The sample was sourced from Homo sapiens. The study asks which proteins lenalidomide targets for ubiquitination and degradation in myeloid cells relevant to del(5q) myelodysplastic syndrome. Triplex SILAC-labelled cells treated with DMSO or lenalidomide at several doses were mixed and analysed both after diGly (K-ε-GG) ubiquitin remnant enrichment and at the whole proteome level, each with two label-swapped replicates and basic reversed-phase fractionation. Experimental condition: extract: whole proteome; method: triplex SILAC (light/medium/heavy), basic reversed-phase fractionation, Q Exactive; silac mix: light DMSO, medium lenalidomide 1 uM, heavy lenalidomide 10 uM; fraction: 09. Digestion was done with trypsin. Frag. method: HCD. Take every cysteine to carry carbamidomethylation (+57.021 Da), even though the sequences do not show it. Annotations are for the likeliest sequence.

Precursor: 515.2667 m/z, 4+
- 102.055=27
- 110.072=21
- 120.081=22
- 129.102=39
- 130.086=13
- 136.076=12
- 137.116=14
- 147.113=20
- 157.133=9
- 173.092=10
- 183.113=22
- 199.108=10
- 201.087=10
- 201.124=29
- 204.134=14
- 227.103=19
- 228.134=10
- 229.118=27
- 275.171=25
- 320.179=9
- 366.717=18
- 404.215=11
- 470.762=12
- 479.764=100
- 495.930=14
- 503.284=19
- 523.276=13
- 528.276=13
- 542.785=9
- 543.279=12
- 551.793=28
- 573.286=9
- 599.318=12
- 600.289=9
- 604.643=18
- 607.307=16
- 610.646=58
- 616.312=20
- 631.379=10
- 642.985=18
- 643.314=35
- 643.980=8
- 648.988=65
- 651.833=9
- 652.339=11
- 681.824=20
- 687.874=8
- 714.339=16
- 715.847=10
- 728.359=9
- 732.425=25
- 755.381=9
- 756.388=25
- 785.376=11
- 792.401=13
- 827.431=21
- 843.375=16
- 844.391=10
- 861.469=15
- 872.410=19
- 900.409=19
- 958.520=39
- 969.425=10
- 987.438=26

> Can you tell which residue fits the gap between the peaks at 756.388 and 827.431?
The gap comes to 71.043. The residue that fits is alanine (A), residue mass 71.037.

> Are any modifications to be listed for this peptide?
None.

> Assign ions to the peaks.
* 102.055 = imm. E
* 129.102 = y1-H2O
* 130.086 = y1-NH3
* 147.113 = y1
* 173.092 = EA-CO internal
* 199.108 = PE-CO internal
* 201.087 = EA internal
* 201.124 = a2
* 204.134 = y2
* 227.103 = PE internal
* 229.118 = b2
* 275.171 = y3
* 320.179 = y9+++
* 366.717 = y7++
* 404.215 = y4
* 470.762 = y9-H2O++
* 479.764 = y9++
* 503.284 = y5
* 523.276 = y10++
* 528.276 = IREE internal
* 542.785 = y11-H2O++
* 543.279 = y11-NH3++
* 551.793 = y11++
* 607.307 = y12-H2O++
* 610.646 = y17+++
* 616.312 = y12++
* 631.379 = y6
* 643.314 = y13-NH3++
* 648.988 = y18+++
* 651.833 = y13++
* 652.339 = y13++ M+1
* 714.339 = b13++
* 732.425 = y7
* 756.388 = b6
* 827.431 = b7
* 861.469 = y8
* 958.520 = y9

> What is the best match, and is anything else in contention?
LDIREEAEGSPETKVEAGK, probability 99%

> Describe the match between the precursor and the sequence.
From the calculated m/z, 515.2642, an error of +4.9 ppm follows.

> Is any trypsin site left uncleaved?
2; cleavage was missed after R4 and K14.